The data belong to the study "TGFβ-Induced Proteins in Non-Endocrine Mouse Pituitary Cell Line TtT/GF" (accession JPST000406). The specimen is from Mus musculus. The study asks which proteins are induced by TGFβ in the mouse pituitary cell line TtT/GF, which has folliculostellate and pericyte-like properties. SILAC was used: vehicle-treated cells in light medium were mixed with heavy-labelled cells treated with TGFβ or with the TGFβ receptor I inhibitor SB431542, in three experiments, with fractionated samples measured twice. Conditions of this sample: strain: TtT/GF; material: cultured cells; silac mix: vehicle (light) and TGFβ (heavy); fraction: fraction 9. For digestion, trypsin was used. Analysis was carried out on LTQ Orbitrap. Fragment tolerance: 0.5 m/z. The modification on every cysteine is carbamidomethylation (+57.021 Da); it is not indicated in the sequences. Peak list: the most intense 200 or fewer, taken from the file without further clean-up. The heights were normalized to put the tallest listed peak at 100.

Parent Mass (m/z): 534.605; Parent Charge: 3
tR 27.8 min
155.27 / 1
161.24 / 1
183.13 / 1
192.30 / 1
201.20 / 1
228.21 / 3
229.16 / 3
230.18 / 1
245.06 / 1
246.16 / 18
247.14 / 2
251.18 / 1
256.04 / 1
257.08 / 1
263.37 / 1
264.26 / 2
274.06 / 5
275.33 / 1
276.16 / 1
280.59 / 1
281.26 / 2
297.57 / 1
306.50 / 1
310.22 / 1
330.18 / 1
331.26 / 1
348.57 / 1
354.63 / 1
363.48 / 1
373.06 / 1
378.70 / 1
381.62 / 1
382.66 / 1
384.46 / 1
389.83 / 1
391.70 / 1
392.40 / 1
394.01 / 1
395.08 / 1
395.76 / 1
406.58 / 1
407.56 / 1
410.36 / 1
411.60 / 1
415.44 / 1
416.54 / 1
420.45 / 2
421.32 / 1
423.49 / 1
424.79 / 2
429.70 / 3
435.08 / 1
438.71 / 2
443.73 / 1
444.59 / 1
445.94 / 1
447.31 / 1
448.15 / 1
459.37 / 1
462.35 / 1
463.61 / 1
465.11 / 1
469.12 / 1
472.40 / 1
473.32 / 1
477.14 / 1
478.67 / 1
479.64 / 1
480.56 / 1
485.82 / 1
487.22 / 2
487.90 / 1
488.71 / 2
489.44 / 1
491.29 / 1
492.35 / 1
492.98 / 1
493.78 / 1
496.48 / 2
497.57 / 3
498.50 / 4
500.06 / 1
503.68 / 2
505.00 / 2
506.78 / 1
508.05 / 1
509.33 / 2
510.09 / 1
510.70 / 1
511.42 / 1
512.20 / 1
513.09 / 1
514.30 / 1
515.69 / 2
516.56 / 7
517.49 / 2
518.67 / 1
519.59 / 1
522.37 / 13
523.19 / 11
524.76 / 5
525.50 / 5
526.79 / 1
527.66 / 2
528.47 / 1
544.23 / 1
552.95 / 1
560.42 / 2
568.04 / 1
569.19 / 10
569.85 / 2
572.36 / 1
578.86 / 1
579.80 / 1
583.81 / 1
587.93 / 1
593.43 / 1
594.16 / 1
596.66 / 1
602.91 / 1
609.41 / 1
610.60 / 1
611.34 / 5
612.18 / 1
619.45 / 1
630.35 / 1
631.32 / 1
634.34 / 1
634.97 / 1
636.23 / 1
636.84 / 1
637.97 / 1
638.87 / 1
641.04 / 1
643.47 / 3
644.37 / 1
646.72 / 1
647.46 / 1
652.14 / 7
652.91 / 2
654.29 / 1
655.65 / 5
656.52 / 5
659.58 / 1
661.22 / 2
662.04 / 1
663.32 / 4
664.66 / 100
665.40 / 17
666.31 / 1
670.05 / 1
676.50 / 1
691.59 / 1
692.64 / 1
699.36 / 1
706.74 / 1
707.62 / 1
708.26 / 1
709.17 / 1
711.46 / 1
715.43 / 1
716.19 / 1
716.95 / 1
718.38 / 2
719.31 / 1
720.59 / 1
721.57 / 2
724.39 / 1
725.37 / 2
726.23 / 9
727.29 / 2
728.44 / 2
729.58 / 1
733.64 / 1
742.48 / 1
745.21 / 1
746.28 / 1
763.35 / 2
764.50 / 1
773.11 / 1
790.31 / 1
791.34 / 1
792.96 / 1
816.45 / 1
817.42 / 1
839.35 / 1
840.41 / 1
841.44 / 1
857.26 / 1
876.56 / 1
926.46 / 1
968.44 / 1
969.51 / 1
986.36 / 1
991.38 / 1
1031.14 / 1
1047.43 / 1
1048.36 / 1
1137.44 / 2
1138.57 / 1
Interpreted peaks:
ion	m/z
a2	246.16
b2	274.06
y2	281.26
y7++	420.45
b9-H2O++	429.70
b10-H2O++	487.22
b10++	496.48
y11-H2O++	560.42
y11++	569.19
y5	611.34
y5 isotope	612.18
y13++	664.66
y14++	721.57
b14++	725.37
y6	726.23
y6 isotope	727.29
y11	1137.44
y11 isotope	1138.57
First choice: CIGK[+6.0201]PGGSLDNSEQK[+6.0201]
Conf.: almost certain, 99%
Mods: a heavy SILAC label on K4 and a heavy SILAC label on K15
Bond coverage: 8 of 14
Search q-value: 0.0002
Protein match: Mitochondrial import inner membrane translocase subunit Tim13 (Timm13, P62075)
Organism: Mus musculus
Neutral mass: 1600.793 Da
Order not fixed by the main ion series: G3-K4, P5-S8, N11-E13